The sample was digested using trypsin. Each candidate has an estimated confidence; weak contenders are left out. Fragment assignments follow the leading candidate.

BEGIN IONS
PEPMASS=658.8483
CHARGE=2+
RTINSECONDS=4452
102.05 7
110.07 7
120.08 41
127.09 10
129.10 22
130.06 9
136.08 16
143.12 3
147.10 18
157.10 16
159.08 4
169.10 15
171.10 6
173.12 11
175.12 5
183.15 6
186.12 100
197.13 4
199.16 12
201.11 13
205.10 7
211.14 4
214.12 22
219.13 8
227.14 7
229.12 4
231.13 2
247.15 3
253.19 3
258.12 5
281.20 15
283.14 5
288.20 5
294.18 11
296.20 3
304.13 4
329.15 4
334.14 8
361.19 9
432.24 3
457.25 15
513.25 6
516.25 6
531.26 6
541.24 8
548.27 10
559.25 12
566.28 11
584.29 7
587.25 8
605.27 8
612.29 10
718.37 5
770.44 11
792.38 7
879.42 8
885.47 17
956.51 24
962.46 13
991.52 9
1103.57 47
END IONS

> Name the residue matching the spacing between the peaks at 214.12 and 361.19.
A difference of 147.07 is observed; it matches phenylalanine (F), residue mass 147.07.

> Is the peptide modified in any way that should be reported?
No modification to report.

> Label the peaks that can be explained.
294.18 y2 +FK, 457.25 y3 +Y, 770.44 y6 +LSL, 885.47 y7 +D, 956.51 y8 +A, 1103.57 y9 +F, 214.12 b2 +NV, 361.19 b3 +F, 186.12 a2, 229.12 DL internal, 247.15 VF internal, 334.14 FAD internal, 120.08 Imm-F, 136.08 Imm-Y

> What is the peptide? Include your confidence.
{"NVFADLSLYFK": "99%"}